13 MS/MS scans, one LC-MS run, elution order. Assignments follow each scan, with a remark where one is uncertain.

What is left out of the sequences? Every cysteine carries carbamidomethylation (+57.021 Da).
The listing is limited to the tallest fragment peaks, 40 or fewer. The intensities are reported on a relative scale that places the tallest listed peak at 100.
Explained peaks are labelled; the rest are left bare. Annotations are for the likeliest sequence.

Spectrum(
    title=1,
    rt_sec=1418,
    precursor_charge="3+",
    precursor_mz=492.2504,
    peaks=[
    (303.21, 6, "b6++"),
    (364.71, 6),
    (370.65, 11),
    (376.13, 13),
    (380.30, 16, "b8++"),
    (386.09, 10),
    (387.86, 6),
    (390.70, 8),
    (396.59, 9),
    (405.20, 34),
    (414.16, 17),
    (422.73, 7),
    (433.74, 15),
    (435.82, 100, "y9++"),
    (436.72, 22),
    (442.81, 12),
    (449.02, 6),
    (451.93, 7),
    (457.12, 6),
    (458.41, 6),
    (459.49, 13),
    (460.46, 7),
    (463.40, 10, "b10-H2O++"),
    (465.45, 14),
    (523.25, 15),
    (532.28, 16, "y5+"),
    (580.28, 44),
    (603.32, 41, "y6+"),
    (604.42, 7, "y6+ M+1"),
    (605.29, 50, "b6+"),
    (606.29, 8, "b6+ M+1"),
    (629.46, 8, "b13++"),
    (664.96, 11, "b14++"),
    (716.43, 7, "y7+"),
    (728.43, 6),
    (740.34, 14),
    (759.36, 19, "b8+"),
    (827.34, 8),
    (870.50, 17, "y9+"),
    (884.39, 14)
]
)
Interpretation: HT[-18.0106]QGAQPGLADQAAK
Est. probability: 0.35
Alternatives: none in contention

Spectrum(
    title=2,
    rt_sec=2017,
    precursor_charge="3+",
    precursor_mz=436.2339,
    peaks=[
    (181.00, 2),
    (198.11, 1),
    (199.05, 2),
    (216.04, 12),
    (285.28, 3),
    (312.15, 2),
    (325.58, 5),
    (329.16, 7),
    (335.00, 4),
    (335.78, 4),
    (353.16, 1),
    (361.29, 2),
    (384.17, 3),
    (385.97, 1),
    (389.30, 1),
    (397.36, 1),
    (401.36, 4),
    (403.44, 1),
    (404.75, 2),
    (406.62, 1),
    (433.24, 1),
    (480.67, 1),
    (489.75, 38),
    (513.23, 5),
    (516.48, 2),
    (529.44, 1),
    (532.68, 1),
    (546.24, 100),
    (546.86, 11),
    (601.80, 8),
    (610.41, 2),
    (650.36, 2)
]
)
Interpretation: not identified

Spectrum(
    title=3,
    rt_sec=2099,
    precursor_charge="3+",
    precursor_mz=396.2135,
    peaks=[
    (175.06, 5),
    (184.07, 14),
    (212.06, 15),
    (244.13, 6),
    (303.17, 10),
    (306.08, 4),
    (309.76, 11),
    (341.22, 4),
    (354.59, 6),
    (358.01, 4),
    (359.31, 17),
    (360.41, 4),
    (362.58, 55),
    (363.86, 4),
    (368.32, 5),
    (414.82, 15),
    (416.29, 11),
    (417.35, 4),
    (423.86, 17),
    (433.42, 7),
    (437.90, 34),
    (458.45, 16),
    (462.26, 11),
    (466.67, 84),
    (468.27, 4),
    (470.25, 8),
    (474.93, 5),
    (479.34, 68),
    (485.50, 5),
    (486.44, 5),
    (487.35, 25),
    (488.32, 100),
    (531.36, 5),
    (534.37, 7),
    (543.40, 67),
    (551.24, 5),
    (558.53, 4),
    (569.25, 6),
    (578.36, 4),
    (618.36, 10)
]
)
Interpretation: unknown

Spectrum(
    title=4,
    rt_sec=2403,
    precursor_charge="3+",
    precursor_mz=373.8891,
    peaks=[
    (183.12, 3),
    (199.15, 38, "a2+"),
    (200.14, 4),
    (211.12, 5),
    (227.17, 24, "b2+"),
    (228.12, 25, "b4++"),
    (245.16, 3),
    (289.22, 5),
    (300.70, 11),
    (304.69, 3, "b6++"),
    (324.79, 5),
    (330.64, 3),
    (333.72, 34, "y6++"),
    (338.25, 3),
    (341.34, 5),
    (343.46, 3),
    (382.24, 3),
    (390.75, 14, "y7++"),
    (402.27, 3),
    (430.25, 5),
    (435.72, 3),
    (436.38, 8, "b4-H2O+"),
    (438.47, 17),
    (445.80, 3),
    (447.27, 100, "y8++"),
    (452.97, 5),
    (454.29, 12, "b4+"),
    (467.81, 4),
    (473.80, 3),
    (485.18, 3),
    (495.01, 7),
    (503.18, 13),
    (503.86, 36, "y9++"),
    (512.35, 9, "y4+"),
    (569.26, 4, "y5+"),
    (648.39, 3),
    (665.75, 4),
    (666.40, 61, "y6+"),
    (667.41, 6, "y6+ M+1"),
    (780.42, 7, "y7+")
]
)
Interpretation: ILINPGN[+0.9840]HLK
Est. probability: 0.95
Alternatives: none in contention
Error: +0.6 ppm; Backbone bonds with an ion: 6 of 9; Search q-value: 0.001; Stretches of unproven order: N7-K10

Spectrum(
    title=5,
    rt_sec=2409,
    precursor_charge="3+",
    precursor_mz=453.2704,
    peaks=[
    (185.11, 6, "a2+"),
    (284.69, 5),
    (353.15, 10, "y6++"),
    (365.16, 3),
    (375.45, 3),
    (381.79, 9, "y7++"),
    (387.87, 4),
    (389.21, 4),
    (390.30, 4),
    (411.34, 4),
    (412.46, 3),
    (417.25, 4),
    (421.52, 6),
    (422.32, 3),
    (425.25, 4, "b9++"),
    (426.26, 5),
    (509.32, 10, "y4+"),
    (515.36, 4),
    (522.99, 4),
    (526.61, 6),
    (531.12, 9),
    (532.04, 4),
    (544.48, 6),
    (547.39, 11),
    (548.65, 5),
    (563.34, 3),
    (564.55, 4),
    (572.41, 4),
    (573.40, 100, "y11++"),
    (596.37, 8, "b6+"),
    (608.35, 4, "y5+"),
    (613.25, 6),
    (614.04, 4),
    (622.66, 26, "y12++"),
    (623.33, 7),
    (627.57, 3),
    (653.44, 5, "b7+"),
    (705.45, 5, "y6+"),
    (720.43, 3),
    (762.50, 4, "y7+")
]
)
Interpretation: LVGR[+14.0157]GVGPVSQFK
Est. probability: 0.80
Alternatives: none in contention

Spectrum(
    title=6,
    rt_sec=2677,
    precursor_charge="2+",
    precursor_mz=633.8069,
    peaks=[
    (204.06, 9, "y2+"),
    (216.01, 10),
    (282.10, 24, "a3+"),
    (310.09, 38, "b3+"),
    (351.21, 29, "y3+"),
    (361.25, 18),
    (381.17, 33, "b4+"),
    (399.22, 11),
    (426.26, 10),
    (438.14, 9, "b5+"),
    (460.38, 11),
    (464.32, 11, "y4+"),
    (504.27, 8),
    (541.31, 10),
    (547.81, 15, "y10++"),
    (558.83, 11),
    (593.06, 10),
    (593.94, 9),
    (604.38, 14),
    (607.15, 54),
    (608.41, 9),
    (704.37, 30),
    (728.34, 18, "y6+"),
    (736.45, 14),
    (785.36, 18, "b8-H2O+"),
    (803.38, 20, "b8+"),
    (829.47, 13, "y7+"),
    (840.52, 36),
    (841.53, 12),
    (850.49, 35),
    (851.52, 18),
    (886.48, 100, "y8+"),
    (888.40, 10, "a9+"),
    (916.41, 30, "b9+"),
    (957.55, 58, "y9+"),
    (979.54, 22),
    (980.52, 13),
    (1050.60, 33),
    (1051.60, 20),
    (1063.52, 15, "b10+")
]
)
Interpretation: [+27.9949]-SGHAGTTYIFGK
Est. probability: 0.85
Alternatives: none in contention
Error: -3.8 ppm; Backbone bonds with an ion: 8 of 11; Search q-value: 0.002; Stretches of unproven order: S1-G2, T7-Y8, G11-K12

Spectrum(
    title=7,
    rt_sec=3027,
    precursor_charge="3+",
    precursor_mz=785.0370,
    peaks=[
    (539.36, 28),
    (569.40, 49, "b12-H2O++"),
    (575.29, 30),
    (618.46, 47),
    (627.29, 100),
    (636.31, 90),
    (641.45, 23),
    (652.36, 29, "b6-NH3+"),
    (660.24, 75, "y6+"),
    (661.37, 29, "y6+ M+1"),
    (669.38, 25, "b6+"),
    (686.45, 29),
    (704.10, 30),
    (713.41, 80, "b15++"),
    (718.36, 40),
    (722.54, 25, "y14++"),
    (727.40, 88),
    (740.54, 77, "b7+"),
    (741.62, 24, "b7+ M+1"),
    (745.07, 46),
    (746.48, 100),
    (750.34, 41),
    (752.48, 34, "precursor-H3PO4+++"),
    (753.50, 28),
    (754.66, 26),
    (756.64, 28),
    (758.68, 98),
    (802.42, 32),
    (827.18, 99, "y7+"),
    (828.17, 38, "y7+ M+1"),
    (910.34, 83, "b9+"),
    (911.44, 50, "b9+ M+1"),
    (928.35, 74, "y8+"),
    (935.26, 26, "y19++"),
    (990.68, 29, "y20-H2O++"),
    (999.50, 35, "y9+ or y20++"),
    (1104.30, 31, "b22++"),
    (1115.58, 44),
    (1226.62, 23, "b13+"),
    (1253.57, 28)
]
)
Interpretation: QVQEAIAGISSAAQATS[+79.9663]PTDEAK
Est. probability: 0.85
Alternatives: none in contention
Error: +1.9 ppm; Backbone bonds with an ion: 9 of 22; Stretches of unproven order: Q1-E4, A5-I6, G8-I9, S10-A13, Q14-A15, P18-A22

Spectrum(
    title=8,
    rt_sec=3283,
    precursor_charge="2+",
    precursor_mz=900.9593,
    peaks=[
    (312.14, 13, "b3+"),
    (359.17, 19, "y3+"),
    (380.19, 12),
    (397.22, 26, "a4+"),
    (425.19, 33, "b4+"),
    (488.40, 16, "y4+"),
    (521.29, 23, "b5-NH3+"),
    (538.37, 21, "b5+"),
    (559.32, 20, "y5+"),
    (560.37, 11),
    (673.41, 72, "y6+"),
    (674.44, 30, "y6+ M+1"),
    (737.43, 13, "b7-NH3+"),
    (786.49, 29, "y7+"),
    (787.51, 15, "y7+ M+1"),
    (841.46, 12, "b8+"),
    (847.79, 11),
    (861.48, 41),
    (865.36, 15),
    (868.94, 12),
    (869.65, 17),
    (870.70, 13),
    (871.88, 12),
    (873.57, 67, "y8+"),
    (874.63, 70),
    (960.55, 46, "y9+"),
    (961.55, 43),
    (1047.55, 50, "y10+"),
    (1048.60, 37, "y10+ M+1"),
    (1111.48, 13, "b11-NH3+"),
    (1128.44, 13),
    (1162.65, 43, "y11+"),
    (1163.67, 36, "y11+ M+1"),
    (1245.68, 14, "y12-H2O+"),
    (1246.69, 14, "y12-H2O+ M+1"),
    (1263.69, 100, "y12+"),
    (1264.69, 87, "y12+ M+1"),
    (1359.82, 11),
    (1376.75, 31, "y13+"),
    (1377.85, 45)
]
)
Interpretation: S[-18.0106]QNIITDSSSLNAEAIR
Est. probability: 0.85
Alternatives: none in contention
Error: +1.5 ppm; Backbone bonds with an ion: 12 of 16; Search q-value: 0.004; Stretches of unproven order: S1-N3, A15-R17

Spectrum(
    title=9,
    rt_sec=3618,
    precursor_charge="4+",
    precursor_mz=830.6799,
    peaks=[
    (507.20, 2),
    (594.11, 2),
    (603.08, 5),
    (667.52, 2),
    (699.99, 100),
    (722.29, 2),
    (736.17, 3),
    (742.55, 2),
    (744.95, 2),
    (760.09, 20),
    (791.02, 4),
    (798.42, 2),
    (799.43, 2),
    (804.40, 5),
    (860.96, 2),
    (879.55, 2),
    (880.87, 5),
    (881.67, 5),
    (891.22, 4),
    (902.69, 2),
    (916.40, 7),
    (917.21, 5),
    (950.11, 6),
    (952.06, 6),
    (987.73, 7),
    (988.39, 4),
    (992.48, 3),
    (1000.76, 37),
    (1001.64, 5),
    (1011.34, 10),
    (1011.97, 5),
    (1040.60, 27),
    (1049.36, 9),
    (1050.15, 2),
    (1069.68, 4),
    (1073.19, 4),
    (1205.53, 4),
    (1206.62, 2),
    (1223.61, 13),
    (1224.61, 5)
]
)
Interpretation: unknown

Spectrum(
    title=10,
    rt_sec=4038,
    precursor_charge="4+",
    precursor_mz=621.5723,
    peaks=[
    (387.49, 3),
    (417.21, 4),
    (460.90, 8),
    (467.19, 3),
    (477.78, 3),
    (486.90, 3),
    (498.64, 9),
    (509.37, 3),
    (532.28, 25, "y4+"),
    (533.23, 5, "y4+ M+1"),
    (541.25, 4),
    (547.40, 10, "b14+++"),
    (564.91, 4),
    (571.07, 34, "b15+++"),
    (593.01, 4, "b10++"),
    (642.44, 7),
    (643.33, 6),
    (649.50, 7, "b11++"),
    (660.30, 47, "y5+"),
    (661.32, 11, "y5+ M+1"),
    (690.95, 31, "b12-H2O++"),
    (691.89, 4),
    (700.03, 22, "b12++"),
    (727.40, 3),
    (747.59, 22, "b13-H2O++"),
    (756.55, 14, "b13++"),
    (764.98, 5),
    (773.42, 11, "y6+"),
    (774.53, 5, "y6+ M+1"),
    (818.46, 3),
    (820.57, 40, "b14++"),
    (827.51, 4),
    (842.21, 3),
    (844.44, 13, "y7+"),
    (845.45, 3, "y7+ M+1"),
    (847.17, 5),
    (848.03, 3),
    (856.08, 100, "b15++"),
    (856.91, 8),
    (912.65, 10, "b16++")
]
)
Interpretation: VSHE[-18.0106]ENQHLQLTIQALQDELR
Est. probability: 0.15
Alternatives: VSHEE[-18.0106]NQHLQLTIQALQDELR, 0.15; VS[-18.0106]HEENQHLQLTIQALQDELR, 0.10

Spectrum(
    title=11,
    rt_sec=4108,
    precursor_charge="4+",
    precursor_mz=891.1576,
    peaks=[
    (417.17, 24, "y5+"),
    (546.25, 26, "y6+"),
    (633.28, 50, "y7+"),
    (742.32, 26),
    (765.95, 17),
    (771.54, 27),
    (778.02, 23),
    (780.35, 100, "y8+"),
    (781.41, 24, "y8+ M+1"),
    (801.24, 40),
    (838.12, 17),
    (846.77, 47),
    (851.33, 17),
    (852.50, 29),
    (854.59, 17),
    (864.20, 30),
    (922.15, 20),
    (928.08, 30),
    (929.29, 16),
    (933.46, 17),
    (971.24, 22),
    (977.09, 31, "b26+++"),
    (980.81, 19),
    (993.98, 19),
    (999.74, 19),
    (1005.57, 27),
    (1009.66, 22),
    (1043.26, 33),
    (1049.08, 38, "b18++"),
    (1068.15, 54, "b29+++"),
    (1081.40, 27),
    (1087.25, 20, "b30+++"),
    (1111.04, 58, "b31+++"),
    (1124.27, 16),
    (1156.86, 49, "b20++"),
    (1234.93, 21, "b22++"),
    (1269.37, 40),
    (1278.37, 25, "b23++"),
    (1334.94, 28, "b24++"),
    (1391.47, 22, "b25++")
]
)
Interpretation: FCSEEEHPM[+15.9949]EGPAHLTLN[+0.9840]SEVGSLLFSEGGAGR
Est. probability: 0.50
Alternatives: FCSEEEHPM[+15.9949]EGPAHLTLNSEVGSLLFSEGGAGR with an M+1 precursor, 0.40

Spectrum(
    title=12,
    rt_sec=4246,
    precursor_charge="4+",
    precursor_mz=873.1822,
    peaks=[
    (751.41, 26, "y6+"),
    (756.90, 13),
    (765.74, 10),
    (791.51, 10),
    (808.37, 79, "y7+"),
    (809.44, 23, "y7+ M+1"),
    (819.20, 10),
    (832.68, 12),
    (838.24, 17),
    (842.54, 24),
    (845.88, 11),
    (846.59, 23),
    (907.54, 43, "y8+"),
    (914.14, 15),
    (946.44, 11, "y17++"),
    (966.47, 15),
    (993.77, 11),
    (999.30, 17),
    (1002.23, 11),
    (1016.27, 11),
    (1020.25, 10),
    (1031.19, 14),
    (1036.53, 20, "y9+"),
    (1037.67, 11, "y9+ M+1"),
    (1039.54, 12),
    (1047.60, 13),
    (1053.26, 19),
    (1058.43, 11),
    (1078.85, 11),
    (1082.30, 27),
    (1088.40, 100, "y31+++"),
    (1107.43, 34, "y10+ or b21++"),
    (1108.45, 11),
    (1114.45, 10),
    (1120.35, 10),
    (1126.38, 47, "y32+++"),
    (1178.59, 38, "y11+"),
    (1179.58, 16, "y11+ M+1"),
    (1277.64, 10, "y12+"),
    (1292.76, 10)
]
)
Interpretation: INN[+0.9840]GSSQADGTLKPVDEKEEVVAAEVGWMTSVK
Est. probability: 0.65
Alternatives: IN[+0.9840]NGSSQADGTLKPVDEKEEVVAAEVGWMTSVK, 0.15

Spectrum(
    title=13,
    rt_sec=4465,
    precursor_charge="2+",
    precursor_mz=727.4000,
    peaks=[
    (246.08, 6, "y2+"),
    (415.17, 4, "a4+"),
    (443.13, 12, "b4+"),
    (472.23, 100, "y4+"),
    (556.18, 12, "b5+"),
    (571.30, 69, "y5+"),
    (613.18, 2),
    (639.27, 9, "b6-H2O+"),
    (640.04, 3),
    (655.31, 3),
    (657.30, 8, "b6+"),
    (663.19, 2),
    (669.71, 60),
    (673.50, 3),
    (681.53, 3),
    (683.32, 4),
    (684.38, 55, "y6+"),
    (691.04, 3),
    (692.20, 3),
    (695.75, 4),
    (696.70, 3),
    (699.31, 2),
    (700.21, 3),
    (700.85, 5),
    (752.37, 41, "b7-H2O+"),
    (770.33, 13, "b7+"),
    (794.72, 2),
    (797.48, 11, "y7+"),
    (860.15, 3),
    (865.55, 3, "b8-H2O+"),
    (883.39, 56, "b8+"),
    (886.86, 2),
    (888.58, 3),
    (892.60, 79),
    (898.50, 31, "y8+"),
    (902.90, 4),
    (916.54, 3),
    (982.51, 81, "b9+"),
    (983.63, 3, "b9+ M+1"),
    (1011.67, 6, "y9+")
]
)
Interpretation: [+27.9949]-EGDLITLLVPEAR
Est. probability: 0.85
Alternatives: none in contention
Error: +2.1 ppm; Backbone bonds with an ion: 7 of 12; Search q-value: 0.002; Stretches of unproven order: E1-L4, P10-E11, A12-R13

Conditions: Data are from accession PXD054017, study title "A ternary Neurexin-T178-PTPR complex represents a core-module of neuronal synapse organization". The study's record names Mus musculus and Rattus norvegicus. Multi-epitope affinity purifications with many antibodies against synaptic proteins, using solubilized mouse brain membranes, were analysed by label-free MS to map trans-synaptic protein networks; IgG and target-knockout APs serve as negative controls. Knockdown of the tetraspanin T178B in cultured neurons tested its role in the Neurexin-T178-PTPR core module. Recorded for this sample: material: brain membrane fraction; treatment: affinity purification with anti-TAFA1; method: Orbitrap Elite, CID top10. Digestion of the proteins employed trypsin. These are CID spectra. Fragments were measured at unit resolution, so match them within 0.5 m/z.